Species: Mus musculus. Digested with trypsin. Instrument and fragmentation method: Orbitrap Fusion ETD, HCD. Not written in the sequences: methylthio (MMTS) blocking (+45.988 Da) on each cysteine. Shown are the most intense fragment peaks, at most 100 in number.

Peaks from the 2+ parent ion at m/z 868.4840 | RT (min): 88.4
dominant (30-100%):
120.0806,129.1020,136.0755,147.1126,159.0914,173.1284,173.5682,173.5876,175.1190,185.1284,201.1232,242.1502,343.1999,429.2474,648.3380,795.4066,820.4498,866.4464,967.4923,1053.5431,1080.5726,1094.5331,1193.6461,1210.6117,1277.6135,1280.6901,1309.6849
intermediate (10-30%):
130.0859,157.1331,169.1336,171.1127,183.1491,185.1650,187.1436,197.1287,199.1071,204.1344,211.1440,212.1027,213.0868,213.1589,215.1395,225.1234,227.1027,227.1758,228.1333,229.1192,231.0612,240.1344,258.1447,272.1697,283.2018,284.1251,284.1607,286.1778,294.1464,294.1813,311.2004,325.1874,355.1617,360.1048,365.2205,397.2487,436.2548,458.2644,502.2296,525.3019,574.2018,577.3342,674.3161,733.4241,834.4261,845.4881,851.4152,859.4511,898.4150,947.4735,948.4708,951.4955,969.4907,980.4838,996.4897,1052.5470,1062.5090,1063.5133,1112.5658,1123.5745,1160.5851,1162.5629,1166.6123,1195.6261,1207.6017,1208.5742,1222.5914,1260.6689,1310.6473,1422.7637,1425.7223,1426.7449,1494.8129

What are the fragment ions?
648.3380 [y6]; 967.4923 [y9]; 120.0806 [imm. F]; 1080.5726 [y10]; 242.1502 [b2]; 795.4066 [y7]; 1280.6901 [y12]; 129.1020 [y1-H2O]; 866.4464 [y8]; 147.1126 [y1]; 343.1999 [b3]; 1193.6461 [y11]; 325.1874 [b3-H2O]; 436.2548 [y4]; 1494.8129 [y14]; 355.1617 [internal PDAA]; 225.1234 [b2-NH3]; 130.0859 [y1-NH3]; 294.1813 [y2]; 365.2205 [y3]; 525.3019 [b5-H2O]; 502.2296 [internal PDAAF]; 286.1778 [internal LTA]; 284.1251 [internal PDA]

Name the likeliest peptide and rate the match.
LQTLSLLTAFPDAAFK
How sure: confident

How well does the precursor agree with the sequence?
Theory gives m/z 868.4851; the error is then -1.3 ppm.

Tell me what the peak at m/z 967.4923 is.
Ion y9 is the peak at m/z 967.4923: the last 9 residues (TAFPDAAFK), charge 1+.